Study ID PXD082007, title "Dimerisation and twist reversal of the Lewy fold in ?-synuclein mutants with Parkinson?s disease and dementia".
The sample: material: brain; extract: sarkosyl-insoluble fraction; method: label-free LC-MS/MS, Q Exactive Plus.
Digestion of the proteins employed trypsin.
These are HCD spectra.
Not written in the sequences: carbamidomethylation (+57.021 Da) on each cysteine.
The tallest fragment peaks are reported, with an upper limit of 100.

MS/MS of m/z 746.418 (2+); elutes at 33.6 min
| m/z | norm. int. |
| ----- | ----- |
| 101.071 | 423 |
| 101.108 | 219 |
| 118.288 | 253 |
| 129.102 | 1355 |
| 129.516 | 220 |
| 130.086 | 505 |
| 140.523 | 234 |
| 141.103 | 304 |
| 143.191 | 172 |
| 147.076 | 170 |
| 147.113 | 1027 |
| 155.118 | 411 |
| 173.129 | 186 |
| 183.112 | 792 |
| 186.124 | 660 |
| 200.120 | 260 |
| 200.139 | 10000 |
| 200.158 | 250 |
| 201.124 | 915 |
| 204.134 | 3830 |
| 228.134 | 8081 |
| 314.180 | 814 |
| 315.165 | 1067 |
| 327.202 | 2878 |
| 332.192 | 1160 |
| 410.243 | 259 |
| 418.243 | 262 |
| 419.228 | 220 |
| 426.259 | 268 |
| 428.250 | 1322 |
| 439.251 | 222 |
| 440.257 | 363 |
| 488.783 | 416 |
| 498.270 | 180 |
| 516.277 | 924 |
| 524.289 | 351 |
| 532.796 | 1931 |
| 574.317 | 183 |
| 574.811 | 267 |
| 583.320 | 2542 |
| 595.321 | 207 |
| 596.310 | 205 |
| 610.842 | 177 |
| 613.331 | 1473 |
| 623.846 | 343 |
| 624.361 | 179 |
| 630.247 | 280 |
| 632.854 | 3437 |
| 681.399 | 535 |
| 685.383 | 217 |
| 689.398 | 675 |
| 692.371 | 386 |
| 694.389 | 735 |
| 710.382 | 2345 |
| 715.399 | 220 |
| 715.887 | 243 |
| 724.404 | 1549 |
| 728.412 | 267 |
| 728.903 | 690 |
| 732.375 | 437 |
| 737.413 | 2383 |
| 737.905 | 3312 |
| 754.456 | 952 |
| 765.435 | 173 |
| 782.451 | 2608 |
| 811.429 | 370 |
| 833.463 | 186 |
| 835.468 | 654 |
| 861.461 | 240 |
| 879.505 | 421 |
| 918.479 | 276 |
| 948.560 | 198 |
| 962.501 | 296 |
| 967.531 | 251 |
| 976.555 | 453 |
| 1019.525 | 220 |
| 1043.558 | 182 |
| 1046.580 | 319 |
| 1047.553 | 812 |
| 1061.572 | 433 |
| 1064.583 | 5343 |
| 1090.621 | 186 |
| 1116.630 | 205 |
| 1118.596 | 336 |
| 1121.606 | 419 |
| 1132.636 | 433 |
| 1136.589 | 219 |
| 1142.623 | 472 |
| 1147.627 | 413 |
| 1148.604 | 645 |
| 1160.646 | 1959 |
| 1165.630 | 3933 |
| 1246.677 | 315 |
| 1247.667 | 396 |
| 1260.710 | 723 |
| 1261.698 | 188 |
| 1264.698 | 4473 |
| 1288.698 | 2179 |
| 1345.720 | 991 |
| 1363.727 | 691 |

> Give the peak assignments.
147.11 [y1]; 204.13 [y2]; 332.19 [y3]; 419.23 [y4]; 516.28 [y5]; 613.33 [y6]; 710.38 [y7]; 811.43 [y8]; 967.53 [y9]; 1064.58 [y10]; 532.80 [y10(2+)]; 1165.63 [y11]; 583.32 [y11(2+)]; 1264.70 [y12]; 632.85 [y12(2+)]; 689.40 [y13(2+)]; 228.13 [b2]; 327.20 [b3]; 428.25 [b4]; 681.40 [b6]; 782.45 [b7]; 879.51 [b8]; 440.26 [b8(2+)]; 976.56 [b9]; 488.78 [b9(2+)]; 1160.65 [b11]; 1288.70 [b12]; 1345.72 [b13]; 129.10 [y1-18]; 130.09 [y1-17]; 186.12 [y2-18]; 314.18 [y3-18]; 315.17 [y3-17]; 498.27 [y5-18]; 595.32 [y6-18]; 692.37 [y7-18]; 1046.58 [y10-18]; 1047.55 [y10-17]; 1147.63 [y11-18]; 1148.60 [y11-17]; 574.32 [y11-18(2+)]; 574.81 [y11-17(2+)]; 1247.67 [y12-17]; 623.85 [y12-18(2+)]; 410.24 [b4-18]; 1142.62 [b11-18]; 200.14 [a2]; 754.46 [a7]; 948.56 [a9]; 1260.71 [a12]; 737.41 [p-18(2+)]; 737.91 [p-17(2+)]; 173.13 [int VT-28]; 183.11 [int VT-18]; 201.12 [int VT]; 101.07 [imm. Q]; 101.11 [imm. K]

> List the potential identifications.
NIVTPRTPPPSQGK (99%)

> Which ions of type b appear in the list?
b2, b3, b4, b6, b7, b8, b9, b11, b12 and b13.

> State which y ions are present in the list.
y1, y2, y3, y4, y5, y6, y7, y8, y9, y10, y11, y12 and y13.

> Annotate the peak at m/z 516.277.
The ion at m/z 516.277 is y5, corresponding to the last 5 residues (PSQGK), charge 1+.